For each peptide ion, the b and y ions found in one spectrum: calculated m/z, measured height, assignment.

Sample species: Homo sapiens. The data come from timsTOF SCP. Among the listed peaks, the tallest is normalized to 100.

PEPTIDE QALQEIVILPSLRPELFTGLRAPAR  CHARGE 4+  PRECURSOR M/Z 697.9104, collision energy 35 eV
313.187 , 100 b3
740.453 , 86 y7
570.288 , 63 b5
782.441 , 18 b7

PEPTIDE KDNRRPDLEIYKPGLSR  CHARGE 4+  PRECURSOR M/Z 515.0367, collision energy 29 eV
562.794 , 100 b9++
529.309 , 84 y5
329.206 , 63 y6++
619.336 , 59 b10++
531.801 , 54 y9++
265.158 , 46 y5++
432.257 , 45 y4
700.868 , 42 b11++
588.343 , 18 y10++
441.731 , 10 b7++

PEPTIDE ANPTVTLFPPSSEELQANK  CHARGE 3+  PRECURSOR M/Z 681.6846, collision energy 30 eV
697.388 , 100 b7
844.456 , 90 b8
600.299 , 82 y11++
831.421 , 63 y7
1102.537 , 56 y10
584.304 , 50 b6
1005.485 , 40 y9
551.772 , 33 y10++
918.453 , 17 y8

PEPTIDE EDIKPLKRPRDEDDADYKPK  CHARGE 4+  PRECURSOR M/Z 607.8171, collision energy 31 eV
721.388 , 100 y6
535.324 , 76 y4
724.836 , 66 y12++
947.469 , 58 b16++
836.415 , 56 y7
244.166 , 48 y2
1029.000 , 15 b17++

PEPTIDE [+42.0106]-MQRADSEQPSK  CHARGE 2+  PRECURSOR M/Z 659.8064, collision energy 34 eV
331.198 , 100 y3
459.256 , 88 y4
644.282 , 76 b5
234.145 , 75 y2
790.358 , 65 y7
588.299 , 64 y5
1145.555 , 59 y10
988.415 , 57 b8
860.357 , 51 b7

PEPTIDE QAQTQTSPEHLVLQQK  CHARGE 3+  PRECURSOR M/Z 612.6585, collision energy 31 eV
640.354 , 100 y11++
429.209 , 74 b4
589.830 , 72 y10++
754.907 , 68 y13++
660.831 , 66 b12++
818.936 , 62 y14++
615.382 , 60 y5
546.314 , 58 y9++
403.230 , 52 y3
865.525 , 48 y7
328.162 , 47 b3
704.383 , 42 y12++
557.268 , 40 b5
516.314 , 19 y4
728.466 , 19 y6
1091.621 , 17 y9

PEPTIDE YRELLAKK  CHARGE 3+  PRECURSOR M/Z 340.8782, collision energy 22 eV
449.214 , 100 b3
459.329 , 87 y4
562.298 , 74 b4
275.208 , 73 y2
346.245 , 64 y3
675.382 , 47 b5
572.413 , 31 y5
746.420 , 25 b6

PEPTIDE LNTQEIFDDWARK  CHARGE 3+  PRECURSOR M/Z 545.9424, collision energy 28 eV
469.230 , 100 y7++
761.868 , 98 y12++
675.357 , 81 y5
374.251 , 75 y3
586.283 , 73 b5
745.357 , 71 b12++
560.330 , 65 y4
937.453 , 60 y7
1179.579 , 58 y9
1050.537 , 41 y8
790.384 , 32 y6
699.367 , 30 b6
704.846 , 15 y11++

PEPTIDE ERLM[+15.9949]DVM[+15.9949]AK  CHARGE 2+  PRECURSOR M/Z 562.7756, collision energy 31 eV
726.316 , 100 y6
760.366 , 93 b6
464.254 , 78 y4
978.438 , 77 b8
579.281 , 76 y5
218.150 , 71 y2
286.151 , 68 b2
661.297 , 68 b5
399.235 , 67 b3
365.185 , 59 y3
839.400 , 51 y7
907.401 , 41 b7